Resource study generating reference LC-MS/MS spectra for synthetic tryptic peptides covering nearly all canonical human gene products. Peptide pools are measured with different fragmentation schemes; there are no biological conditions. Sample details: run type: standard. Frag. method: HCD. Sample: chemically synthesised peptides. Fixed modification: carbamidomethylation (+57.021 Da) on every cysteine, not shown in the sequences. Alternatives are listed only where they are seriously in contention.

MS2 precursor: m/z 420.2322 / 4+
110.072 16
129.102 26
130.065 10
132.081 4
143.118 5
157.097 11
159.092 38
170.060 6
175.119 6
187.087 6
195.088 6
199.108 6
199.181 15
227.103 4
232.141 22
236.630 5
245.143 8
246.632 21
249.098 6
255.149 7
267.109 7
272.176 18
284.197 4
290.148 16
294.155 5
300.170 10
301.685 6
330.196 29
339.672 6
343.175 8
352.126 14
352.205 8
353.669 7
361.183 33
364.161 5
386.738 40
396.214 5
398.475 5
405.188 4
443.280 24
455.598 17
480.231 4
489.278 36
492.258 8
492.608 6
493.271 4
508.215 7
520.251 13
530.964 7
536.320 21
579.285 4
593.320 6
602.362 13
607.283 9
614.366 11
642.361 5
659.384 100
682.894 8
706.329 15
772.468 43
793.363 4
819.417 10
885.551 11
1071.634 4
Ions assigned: 175.12 y1, 232.14 y2, 361.18 y3, 489.28 y4, 245.14 y4 2+, 602.36 y5, 301.69 y5 2+, 659.38 y6, 330.20 y6 2+, 772.47 y7, 386.74 y7 2+, 885.55 y8, 443.28 y8 2+, 1071.63 y9, 536.32 y9 2+, 614.37 y11 2+, 682.89 y12 2+, 455.60 y12 3+, 530.96 y14 3+, 398.48 y14 4+, 508.22 b5, 607.28 b6, 793.36 b7, 343.18 y3-H2O, 236.63 y4-NH3 2+, 642.36 y6-NH3, 157.10 a2, 579.29 a6, 195.09 HG internal, 199.11 PE-CO internal, 227.10 PE internal, 249.10 EH-H2O internal, 267.11 EH internal, 272.18 WL-CO internal, 284.20 LIG internal, 294.16 HGV internal, 300.17 WL internal, 364.16 PEH internal, 520.25 PEHGV internal, 706.33 PEHGVW internal, 110.07 immonium H, 159.09 immonium W
Plausible peptides: {"SPEHGVWLIGLKEGR": 0.99}
Elemental formula: C76H120N22O21
Mass error: -0.1 ppm
Matched intensity: 77%
Cleavages seen: 13 of 14
Measured neutral mass: 1676.900 Da
Order not shown by the fragments: P2-E3